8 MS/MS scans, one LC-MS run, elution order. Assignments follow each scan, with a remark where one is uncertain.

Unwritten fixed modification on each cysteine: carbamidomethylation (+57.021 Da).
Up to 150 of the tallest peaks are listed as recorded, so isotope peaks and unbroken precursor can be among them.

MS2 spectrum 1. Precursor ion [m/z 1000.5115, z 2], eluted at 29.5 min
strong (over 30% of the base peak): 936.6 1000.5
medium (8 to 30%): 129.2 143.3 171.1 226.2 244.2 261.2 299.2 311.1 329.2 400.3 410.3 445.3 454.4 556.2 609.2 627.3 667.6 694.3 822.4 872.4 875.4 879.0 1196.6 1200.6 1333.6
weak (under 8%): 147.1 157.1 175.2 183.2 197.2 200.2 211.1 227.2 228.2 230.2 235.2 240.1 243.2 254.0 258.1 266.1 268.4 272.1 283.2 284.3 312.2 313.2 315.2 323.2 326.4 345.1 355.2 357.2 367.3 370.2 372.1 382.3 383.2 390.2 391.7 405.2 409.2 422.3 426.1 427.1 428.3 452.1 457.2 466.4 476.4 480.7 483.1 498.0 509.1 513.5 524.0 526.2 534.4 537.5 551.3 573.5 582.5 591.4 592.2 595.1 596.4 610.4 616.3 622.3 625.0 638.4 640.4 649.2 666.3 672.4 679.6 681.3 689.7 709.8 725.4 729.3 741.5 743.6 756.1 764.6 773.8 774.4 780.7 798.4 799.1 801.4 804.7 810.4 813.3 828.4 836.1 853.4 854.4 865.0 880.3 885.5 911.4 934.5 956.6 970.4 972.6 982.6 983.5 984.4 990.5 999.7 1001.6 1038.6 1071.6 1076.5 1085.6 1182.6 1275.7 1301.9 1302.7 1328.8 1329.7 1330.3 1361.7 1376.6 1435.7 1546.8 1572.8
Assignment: no peptide assigned

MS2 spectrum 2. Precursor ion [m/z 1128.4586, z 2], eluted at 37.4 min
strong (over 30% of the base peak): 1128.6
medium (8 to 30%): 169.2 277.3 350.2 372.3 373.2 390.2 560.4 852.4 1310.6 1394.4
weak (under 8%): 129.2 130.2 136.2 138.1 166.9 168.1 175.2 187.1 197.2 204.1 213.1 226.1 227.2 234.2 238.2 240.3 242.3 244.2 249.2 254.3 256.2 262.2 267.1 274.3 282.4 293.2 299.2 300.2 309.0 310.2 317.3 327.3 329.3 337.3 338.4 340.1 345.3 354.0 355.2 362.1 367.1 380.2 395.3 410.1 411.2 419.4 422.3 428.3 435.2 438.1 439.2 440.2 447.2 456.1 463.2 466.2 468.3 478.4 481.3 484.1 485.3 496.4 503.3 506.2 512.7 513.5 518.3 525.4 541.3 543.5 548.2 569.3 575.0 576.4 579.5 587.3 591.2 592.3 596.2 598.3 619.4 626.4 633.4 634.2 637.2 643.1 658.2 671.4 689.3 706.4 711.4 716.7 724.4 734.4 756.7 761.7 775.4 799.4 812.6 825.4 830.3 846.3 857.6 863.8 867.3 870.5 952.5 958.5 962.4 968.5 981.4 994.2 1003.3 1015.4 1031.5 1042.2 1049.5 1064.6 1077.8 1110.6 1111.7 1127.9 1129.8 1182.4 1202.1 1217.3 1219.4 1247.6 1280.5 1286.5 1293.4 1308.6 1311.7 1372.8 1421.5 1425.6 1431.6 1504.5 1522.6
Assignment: TGPVLEHPDCFPCQDCSSK plus a sodium ion in place of a proton (+21.982 Da), site not determined (good, 90%)
Ions assigned: 129.2: y1-H2O; 234.2: y2; 238.2: b3-H2O; 256.2: b3; 327.3: a4; 337.3: b4-H2O; 355.2: b4; 468.3: b5; 481.3: y4; 569.3: a6; 579.5: b6-H2O; 596.2: y5; 724.4: y6; 734.4: b7; 761.7: y12 2+; 867.3: y7-NH3; 968.5: b9; 981.4: y8; 1372.8: b12; 1425.6: y11; 1522.6: y12

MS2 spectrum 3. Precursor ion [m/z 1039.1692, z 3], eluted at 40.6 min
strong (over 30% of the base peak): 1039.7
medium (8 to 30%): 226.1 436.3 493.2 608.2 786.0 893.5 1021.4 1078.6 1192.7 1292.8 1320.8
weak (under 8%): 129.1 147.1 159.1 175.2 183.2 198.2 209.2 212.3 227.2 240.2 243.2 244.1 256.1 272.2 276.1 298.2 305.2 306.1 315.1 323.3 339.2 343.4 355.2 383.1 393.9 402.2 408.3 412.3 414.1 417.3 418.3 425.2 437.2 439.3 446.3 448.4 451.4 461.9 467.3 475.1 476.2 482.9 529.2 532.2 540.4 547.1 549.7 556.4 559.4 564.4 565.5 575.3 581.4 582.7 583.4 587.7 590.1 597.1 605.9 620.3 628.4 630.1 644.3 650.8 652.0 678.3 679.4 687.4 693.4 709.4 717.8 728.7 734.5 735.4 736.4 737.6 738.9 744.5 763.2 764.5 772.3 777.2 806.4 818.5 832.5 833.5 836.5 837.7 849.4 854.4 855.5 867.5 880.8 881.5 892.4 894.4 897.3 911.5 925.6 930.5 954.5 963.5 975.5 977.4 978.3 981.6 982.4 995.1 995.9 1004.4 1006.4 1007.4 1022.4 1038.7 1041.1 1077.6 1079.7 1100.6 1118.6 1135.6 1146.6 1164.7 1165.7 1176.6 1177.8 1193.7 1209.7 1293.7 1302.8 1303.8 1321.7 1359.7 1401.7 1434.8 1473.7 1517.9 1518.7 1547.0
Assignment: DKVERPEAGPLQPQPPQIQNGPMN[+0.9840]GCEK (firm, 98%)
Ions assigned: 129.1: y1-H2O; 147.1: y1; 226.1: b2-H2O; 244.1: b2; 276.1: y2; 343.4: b3; 436.3: y3; 437.2: y3 isotope; 493.2: y4; 540.4: b10 2+; 597.1: b11 2+; 608.2: y5; 628.4: b5; 786.0: y14 2+; 836.5: y7; 854.4: b7; 893.5: y8; 894.4: y8 isotope; 982.4: b9; 1007.4: y9; 1135.6: y10; 1192.7: b11; 1193.7: b11 isotope; 1302.8: b12-H2O; 1320.8: b12; 1321.7: b12 isotope; 1473.7: y13

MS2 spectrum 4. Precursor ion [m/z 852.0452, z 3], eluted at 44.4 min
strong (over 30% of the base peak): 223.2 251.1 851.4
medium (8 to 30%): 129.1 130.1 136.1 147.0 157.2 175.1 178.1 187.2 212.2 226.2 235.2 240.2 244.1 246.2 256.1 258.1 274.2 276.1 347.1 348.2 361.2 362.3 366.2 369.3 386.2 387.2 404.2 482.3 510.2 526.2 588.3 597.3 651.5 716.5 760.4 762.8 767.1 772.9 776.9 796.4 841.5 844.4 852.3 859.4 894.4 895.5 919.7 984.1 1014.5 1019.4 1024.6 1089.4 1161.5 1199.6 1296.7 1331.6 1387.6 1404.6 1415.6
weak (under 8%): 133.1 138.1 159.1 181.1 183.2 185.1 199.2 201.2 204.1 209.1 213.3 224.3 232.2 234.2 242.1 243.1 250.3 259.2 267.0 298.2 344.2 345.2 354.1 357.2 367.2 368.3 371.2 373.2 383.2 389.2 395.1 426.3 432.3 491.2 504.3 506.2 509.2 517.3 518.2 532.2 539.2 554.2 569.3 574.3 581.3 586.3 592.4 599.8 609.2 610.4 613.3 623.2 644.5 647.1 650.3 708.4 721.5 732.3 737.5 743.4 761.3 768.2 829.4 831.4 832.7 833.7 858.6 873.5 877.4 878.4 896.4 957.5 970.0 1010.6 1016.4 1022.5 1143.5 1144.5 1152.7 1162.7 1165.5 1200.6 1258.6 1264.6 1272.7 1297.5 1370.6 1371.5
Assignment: HIDCAYVYQNEHEVGEAIQEK with a sodium ion in place of a proton (+21.982 Da); the site is not settled (good, 90%)
Ions assigned: 130.1: y1-NH3; 136.1: Y immonium; 147.0: y1; 223.2: a2; 251.1: b2; 258.1: y2-H2O; 276.1: y2; 348.2: b3-H2O; 366.2: b3; 386.2: y3-H2O; 387.2: y3-NH3; 404.2: y3; 517.3: y4; 526.2: b4; 588.3: y5; 597.3: b5; 760.4: b6; 761.3: b6 isotope; 767.1: y13 2+; 796.4: y7; 859.4: b7; 877.4: y8-H2O; 895.5: y8; 896.4: y8 isotope; 984.1: b16 2+; 1019.4: b17 2+; 1022.5: b8; 1024.6: y9; 1152.7: y19 2+; 1161.5: y10; 1162.7: y10 isotope; 1264.6: b10; 1387.6: y12-NH3; 1404.6: y12

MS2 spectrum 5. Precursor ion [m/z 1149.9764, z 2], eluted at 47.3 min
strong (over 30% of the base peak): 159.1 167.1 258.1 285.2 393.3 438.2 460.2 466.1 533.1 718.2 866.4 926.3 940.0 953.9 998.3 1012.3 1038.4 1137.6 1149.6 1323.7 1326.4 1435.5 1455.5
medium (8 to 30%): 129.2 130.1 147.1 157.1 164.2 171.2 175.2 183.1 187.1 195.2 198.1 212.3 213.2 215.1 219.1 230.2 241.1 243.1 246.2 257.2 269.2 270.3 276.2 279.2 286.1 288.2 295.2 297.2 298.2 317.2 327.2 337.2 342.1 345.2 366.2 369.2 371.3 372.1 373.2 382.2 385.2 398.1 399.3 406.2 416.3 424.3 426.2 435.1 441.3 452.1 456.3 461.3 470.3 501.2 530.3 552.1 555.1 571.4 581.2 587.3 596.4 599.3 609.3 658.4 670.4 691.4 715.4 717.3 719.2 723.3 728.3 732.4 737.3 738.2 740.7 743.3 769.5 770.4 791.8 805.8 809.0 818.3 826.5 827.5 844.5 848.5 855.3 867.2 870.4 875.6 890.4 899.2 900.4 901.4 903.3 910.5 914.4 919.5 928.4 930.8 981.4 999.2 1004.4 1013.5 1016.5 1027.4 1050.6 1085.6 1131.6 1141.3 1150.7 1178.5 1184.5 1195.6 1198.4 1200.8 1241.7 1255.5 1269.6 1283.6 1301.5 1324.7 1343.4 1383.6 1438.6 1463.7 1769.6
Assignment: VGTGEPCCDWVGDEGAGHFVK and a sodium ion in place of a proton (+21.982 Da), position not fixed by the fragments (good, 90%)
Ions assigned: 147.1: y1; 157.1: b2; 159.1: W immonium; 230.2: a3; 246.2: y2; 258.1: b3; 297.2: b4-H2O; 393.3: y3; 426.2: b5-H2O; 530.3: y4; 587.3: y5; 658.4: y6; 715.4: y7; 844.5: y8; 953.9: b18 2+; 998.3: b9; 999.2: b9 isotope; 1016.5: y10; 1141.3: p-H2O 2+; 1184.5: b10; 1283.6: b11 or y12-H2O; 1301.5: y12; 1438.6: y13; 1455.5: b13; 1769.6: b17

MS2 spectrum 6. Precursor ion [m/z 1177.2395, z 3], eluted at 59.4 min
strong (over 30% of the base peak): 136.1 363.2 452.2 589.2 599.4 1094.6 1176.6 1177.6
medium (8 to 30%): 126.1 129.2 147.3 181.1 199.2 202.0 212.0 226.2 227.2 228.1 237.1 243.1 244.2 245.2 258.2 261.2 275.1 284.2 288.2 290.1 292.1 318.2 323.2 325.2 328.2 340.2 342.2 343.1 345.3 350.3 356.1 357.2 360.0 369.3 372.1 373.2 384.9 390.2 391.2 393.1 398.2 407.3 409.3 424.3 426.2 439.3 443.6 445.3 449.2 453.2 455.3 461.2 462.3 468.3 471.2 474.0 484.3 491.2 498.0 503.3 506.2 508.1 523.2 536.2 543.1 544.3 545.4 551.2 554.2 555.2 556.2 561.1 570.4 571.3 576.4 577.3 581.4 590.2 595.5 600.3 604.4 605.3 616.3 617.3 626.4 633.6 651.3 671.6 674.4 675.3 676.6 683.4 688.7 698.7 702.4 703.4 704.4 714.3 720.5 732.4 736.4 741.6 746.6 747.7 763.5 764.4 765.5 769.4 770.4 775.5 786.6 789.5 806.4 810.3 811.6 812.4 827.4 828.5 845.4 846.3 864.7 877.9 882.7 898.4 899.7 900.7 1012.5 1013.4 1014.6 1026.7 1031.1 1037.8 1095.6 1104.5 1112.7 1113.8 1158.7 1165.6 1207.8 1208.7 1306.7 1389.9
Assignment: YQDEDTPPQEHISPQITNEVIGPELVHVSEK at M+1 (fair, 80%)
Ions assigned: 129.2: y1-H2O; 136.1: Y immonium; 258.2: y2-H2O; 275.1: b2-NH3; 292.1: b2; 363.2: y3; 390.2: b3-NH3; 407.3: b3; 445.3: y4-NH3; 462.3: y4; 536.2: b4; 581.4: y5-H2O; 599.4: y5; 600.3: y5 isotope; 651.3: b5; 811.6: y7; 882.7: y16 2+; 1094.6: y10; 1095.6: y10 isotope; 1207.8: y11; 1208.7: y11 isotope; 1306.7: y12

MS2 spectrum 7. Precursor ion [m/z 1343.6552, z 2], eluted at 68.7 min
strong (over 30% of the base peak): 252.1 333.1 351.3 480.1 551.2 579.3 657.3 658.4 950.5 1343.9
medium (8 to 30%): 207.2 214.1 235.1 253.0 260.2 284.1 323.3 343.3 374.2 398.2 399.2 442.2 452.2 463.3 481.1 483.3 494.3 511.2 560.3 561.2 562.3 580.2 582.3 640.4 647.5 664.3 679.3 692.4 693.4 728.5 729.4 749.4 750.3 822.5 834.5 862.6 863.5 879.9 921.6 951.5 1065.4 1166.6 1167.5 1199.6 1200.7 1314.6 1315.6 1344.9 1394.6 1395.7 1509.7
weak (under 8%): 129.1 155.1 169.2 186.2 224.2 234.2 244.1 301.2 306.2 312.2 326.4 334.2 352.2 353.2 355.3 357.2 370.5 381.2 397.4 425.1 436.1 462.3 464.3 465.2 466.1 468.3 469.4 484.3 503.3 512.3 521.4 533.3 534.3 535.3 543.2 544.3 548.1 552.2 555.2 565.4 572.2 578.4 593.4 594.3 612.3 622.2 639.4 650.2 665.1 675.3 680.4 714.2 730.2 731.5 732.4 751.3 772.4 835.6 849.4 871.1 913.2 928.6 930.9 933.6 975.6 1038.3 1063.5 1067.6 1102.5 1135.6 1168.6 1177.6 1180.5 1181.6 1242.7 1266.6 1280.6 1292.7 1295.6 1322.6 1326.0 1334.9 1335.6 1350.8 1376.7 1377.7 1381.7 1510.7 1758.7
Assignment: HNVEVLGILSDDVETDTVAPGENLK and a sodium ion in place of a proton (+21.982 Da), position not fixed by the fragments (good, 90%)
Ions assigned: 129.1: y1-H2O; 234.2: b2-H2O; 235.1: b2-NH3; 252.1: b2; 260.2: y2; 323.3: a3; 333.1: b3-H2O; 351.3: b3; 352.2: b3 isotope; 357.2: y3-NH3; 374.2: y3; 452.2: a4; 462.3: b4-H2O; 463.3: b4-NH3; 480.1: b4; 481.1: b4 isotope; 503.3: y4; 543.2: y5-NH3; 551.2: a5; 560.3: y5; 562.3: b5-NH3; 579.3: b5; 580.2: b5 isotope; 640.4: y6-NH3; 657.3: y6; 658.4: y6 isotope; 664.3: a6; 675.3: b6-NH3; 692.4: b6; 693.4: b6 isotope; 728.5: y7; 729.4: y7 isotope; 731.5: b7-H2O; 732.4: b7-NH3; 749.4: b7; 834.5: a8; 862.6: b8; 863.5: b8 isotope; 879.9: b16 2+; 928.6: y9; 975.6: b9; 1065.4: y10; 1166.6: y11; 1167.5: y11 isotope; 1177.6: b11; 1292.7: b12; 1295.6: y12; 1376.7: y13-H2O; 1377.7: y13-H2O isotope; 1394.6: y13; 1395.7: y13 isotope; 1509.7: y14; 1510.7: y14 isotope; 1758.7: b16

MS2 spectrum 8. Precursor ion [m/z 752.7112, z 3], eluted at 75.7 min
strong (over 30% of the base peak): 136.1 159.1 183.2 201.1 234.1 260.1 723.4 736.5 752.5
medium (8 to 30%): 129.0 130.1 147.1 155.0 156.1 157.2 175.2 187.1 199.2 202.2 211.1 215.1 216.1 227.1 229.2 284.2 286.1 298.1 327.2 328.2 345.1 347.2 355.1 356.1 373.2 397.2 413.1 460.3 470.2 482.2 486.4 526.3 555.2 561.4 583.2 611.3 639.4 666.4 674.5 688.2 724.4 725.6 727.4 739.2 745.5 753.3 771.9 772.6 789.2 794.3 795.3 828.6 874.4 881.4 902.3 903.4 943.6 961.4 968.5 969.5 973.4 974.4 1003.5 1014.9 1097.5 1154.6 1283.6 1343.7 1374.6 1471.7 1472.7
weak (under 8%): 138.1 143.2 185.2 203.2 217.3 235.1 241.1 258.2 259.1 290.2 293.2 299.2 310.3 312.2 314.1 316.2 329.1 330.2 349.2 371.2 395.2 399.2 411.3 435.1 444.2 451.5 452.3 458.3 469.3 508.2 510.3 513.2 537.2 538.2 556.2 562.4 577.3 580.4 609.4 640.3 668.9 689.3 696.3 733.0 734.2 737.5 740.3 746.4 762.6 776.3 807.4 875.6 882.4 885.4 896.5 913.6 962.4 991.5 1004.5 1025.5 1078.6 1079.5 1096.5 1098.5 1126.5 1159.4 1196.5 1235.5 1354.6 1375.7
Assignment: EVSDGIIAPGYEEEALTILSK + a sodium ion in place of a proton (+21.982 Da) (site open) (good, 90%)
Ions assigned: 136.1: Y immonium; 147.1: y1; 201.1: a2; 211.1: b2-H2O; 229.2: b2; 234.1: y2; 298.1: b3-H2O; 316.2: b3; 347.2: y3; 373.2: y7 2+; 413.1: b4-H2O; 460.3: y4; 470.2: b5-H2O or b10 2+; 513.2: y9 2+; 561.4: y5; 562.4: y5 isotope; 583.2: b6-H2O; 674.5: y6; 727.4: y13-H2O 2+ or y7-H2O; 736.5: y13 2+; 745.5: y7; 746.4: y7 isotope; 771.9: y14 2+; 828.6: y15 2+; 874.4: y8; 875.6: y8 isotope; 913.6: y17 2+; 1025.5: y9; 1154.6: y10; 1374.6: y12; 1375.7: y12 isotope; 1471.7: y13; 1472.7: y13 isotope

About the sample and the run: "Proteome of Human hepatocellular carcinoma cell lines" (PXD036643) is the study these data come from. The sample is from Homo sapiens. Cells lysed in T-PER with sonication, FASP trypsin digestion, high-pH reversed-phase tip fractionation into six fractions; nanoLC C18 80-min gradient on Orbitrap Fusion Lumos, DDA with HCD and ion-trap MS2. The sample: run type: fraction series; strain: HCCLM3; material: cultured cells; health: hepatocellular carcinoma; medium: DMEM with 10% fetal bovine serum; extract: whole-cell lysate tryptic peptides, high-pH reversed-phase fractionated; fraction: 3. The proteins had been digested by trypsin. The experiment used HCD for fragmentation. Low-resolution MS/MS; allow 0.5 m/z on fragment masses.